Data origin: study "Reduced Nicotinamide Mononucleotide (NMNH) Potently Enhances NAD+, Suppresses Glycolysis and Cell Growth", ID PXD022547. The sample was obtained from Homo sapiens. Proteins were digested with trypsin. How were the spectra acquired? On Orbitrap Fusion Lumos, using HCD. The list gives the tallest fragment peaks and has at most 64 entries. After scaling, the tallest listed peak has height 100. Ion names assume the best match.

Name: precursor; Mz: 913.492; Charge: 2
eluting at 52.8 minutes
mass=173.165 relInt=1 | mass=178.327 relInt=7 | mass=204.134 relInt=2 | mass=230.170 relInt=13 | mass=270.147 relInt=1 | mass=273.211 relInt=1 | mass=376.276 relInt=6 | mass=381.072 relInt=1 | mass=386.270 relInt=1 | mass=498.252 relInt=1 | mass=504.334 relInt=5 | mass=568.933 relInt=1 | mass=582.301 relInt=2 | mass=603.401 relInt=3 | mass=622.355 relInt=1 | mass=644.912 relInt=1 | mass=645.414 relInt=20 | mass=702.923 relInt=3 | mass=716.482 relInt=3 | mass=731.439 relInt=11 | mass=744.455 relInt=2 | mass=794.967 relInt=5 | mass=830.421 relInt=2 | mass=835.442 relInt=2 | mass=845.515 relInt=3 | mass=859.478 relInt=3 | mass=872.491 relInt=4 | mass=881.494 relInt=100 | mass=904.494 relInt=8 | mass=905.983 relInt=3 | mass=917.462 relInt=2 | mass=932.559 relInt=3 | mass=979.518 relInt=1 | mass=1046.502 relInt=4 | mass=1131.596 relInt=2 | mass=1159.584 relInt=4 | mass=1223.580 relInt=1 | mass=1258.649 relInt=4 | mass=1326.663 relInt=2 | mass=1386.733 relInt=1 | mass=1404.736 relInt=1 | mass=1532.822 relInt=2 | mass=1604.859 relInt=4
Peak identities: 230.170 -> cleaved tag; 376.276 -> y1; 504.334 -> y2; 603.401 -> y3; 645.414 -> y7^2; 702.923 -> y8^2; 716.482 -> y4; 830.421 -> b5-64; 845.515 -> y5; 881.494 -> precursor-64^2; 904.494 -> precursor-18^2; 917.462 -> b6-64; 932.559 -> y6; 1046.502 -> b7-64; 1159.584 -> b8-64; 1223.580 -> b8; 1258.649 -> b9-64
Proposed peptides:
1. [+42.0106]-M[+15.9949]TMDK[+229.1629]SELVQK[+229.1629], 70%
2. [+42.0106]-MTM[+15.9949]DK[+229.1629]SELVQK[+229.1629], 30%
Localization is not certain.
Source protein: 14-3-3 protein beta/alpha (YWHAB, P31946)
Protein positions: 1-11